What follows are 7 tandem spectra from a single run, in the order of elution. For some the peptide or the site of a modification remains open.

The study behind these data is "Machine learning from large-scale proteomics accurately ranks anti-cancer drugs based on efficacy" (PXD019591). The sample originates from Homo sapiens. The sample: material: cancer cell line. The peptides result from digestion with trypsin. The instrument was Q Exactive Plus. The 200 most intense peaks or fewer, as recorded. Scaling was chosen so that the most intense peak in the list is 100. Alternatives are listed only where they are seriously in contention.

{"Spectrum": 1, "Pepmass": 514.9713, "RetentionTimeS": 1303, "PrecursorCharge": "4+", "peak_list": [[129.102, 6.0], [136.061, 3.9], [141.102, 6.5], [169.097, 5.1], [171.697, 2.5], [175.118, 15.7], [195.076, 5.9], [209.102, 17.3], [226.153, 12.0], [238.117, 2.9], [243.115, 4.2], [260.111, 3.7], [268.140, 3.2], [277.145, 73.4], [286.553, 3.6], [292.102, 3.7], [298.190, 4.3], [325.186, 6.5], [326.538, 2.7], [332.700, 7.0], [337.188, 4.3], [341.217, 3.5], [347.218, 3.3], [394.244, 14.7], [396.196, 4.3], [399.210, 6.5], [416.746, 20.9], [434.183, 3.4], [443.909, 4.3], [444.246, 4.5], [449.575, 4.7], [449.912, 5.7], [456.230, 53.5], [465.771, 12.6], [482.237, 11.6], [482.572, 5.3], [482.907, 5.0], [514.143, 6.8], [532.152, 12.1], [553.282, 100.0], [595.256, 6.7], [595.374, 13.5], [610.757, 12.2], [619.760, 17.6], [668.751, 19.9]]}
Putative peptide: HASSS[Phospho]PES[Phospho]PKPAPAPGSHR
Assignment confidence: 25%
Next best: HAS[Phospho]SS[Phospho]PESPKPAPAPGSHR (prob. 20%); HASS[Phospho]S[Phospho]PESPKPAPAPGSHR (prob. 20%); HAS[Phospho]SSPES[Phospho]PKPAPAPGSHR (prob. 15%)
The site of the modification is ambiguous.
Assigned peaks for the first candidate: 141.102 internal PA-CO, 169.097 internal PA, 175.118 y1, 209.102 b2, 226.153 internal PK, 268.140 a3, 277.145 y5++, 337.188 internal PAPA, 394.244 internal PKPA, 399.210 y3, 456.230 y4, 532.152 b5-H2O, 553.282 y5, 619.760 b12-H3PO4++, 668.751 b12++

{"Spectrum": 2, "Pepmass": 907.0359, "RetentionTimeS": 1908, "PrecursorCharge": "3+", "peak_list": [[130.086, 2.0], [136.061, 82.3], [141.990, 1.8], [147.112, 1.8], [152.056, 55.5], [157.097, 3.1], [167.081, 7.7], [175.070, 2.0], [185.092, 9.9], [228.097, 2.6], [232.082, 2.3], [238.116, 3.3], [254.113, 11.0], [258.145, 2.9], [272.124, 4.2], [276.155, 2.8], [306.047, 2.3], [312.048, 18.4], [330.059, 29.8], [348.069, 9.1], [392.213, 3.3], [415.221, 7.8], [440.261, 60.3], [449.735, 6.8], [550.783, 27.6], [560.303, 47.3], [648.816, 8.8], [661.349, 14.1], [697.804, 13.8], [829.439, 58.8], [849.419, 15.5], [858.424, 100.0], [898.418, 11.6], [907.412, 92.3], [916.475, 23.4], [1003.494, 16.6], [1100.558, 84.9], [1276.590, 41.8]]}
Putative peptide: SSSS[Phospho]ASQSNHSC[Carbamidomethyl]TSMPSSPATPASGTK
Assignment confidence: 15%
Next best: SSSSAS[Phospho]QSNHSC[Carbamidomethyl]TSMPSSPATPASGTK (prob. 15%); SSS[Phospho]SASQSNHSC[Carbamidomethyl]TSMPSSPATPASGTK (prob. 15%); SSSSASQSNHSC[Carbamidomethyl]TS[Phospho]MPSSPATPASGTK (prob. 10%)
The site of the modification is ambiguous.
Assigned peaks for the first candidate: 130.086 y1-NH3, 147.112 y1, 175.070 b2, 254.113 internal PSS-H2O, 272.124 internal PSS, 392.213 y4, 415.221 y9++, 449.735 y10-H2O++, 550.783 y12++, 560.303 y6, 661.349 y7, 829.439 y9, 916.475 y10, 1003.494 y11, 1100.558 y12

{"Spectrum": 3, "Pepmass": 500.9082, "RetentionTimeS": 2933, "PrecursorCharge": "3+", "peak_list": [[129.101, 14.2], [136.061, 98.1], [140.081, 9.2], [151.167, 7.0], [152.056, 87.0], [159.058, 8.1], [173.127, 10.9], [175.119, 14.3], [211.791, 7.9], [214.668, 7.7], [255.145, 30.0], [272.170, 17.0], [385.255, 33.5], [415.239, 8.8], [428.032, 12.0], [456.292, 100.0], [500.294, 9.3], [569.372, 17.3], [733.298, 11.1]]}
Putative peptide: KSFDAS[Phospho]DTLALPR
Assignment confidence: 45%
Next best: KS[Phospho]FDASDTLALPR (prob. 35%); KSFDASDT[Phospho]LALPR (prob. 10%)
The site of the modification is ambiguous.
Species: Homo sapiens
Assigned peaks for the first candidate: 175.119 y1, 255.145 y2-NH3, 272.170 y2, 385.255 y3, 456.292 y4, 569.372 y5

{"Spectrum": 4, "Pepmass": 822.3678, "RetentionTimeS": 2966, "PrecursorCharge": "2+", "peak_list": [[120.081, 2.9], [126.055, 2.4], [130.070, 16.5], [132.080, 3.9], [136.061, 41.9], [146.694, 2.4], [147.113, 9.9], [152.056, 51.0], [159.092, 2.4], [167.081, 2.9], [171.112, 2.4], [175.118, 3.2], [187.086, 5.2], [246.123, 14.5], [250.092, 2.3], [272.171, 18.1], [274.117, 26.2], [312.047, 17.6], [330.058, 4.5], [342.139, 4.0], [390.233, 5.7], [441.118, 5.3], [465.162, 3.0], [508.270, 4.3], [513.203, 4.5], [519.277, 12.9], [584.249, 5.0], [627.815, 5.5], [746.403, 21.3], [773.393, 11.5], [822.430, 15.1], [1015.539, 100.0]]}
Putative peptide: SWS[Phospho]STPTAGGIEGSVK
Assignment confidence: 70%
Next best: SWSST[Phospho]PTAGGIEGSVK (prob. 10%); SWSS[Phospho]TPTAGGIEGSVK (prob. 5%)
The site of the modification is ambiguous.
Species: Homo sapiens
Assigned peaks for the first candidate: 147.113 y1, 159.092 imm W, 171.112 internal GI, 246.123 a2, 274.117 b2, 390.233 y4, 441.118 b3, 508.270 y11++, 519.277 y5, 746.403 y8, 1015.539 y11

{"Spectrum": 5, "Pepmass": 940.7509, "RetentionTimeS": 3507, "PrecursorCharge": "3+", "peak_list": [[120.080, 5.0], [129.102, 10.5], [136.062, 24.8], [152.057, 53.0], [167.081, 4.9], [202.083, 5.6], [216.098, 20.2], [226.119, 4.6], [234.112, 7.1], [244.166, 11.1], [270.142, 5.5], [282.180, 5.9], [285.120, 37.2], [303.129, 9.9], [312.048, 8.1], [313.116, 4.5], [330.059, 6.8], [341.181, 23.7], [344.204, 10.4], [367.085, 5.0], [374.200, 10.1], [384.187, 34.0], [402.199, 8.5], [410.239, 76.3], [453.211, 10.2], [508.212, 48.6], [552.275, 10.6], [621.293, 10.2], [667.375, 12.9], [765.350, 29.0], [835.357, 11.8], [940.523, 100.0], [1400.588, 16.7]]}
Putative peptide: TNSVISVC[Carbamidomethyl]SSSNLAGNDDSFGSLPS[Phospho]PK
Assignment confidence: 90%
PTMs: carbamidomethylation on C8 and phosphorylation on S25 | Calculated mass: 2819.2321 Da | Cleavages seen: 8 of 26 | Species: Homo sapiens
Assigned peaks: 120.080 imm F, 129.102 y1-H2O, 202.083 internal NS, 216.098 b2, 244.166 y2, 285.120 b3-H2O, 303.129 b3, 374.200 a4, 384.187 b4-H2O, 402.199 b4, 410.239 y4-H3PO4, 508.212 y4, 621.293 y5, 667.375 y7-H3PO4, 765.350 y7, 1400.588 y13

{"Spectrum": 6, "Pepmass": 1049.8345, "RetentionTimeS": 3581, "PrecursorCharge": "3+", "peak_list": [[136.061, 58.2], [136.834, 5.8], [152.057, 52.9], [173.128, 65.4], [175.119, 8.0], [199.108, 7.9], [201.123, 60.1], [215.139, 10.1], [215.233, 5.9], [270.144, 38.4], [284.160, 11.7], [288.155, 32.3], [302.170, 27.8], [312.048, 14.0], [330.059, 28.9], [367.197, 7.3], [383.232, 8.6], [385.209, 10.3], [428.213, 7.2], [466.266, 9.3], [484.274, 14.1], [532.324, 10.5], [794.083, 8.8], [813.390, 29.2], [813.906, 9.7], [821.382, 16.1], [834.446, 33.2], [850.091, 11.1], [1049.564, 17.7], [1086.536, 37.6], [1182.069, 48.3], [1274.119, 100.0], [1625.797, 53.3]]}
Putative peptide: TVSLTPS[Phospho]PTTQVETPDLVDHDNTSPLFR
Assignment confidence: 35%
Next best: TVSLTPSPTTQVET[Phospho]PDLVDHDNTSPLFR (prob. 20%); TVSLT[Phospho]PSPTTQVETPDLVDHDNTSPLFR (prob. 20%); TVSLTPSPT[Phospho]TQVETPDLVDHDNTSPLFR (prob. 5%)
The site of the modification is ambiguous.
Species: Homo sapiens
Assigned peaks for the first candidate: 173.128 a2, 175.119 y1, 199.108 internal TP, 201.123 b2, 215.139 internal LT, 270.144 b3-H2O, 284.160 internal SLT-H2O, 288.155 b3, 302.170 internal SLT, 383.232 b4-H2O, 428.213 internal PTTQ, 484.274 b5-H2O, 532.324 y4, 834.446 y7, 1086.536 y9, 1625.797 y14

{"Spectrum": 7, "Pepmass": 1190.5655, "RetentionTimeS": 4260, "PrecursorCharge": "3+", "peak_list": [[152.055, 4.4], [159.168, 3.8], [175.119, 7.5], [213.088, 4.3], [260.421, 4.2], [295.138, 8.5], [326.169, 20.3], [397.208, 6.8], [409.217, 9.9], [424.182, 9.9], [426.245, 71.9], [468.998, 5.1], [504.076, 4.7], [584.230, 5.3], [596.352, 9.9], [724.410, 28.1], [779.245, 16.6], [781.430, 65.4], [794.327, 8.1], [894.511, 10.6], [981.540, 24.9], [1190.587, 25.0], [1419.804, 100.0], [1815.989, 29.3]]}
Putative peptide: GESVASTASSVPC[Carbamidomethyl]S[Phospho]PQEPDLAPLDLSLGGAGIPGPR
Assignment confidence: 30%
Next best: GESVAS[Phospho]TASSVPC[Carbamidomethyl]SPQEPDLAPLDLSLGGAGIPGPR (prob. 15%); GES[Phospho]VASTASSVPC[Carbamidomethyl]SPQEPDLAPLDLSLGGAGIPGPR (prob. 15%); GESVASTASS[Phospho]VPC[Carbamidomethyl]SPQEPDLAPLDLSLGGAGIPGPR (prob. 10%)
The site of the modification is ambiguous.
Assigned peaks for the first candidate: 175.119 y1, 213.088 internal PD, 326.169 internal PDL, 397.208 internal PDLA, 409.217 y4-NH3, 426.245 y4, 596.352 y6, 724.410 y8, 779.245 internal PC[Carbamidomethyl]S[Phospho]PQE, 781.430 y9, 894.511 y10, 981.540 y11, 1419.804 y15, 1815.989 y19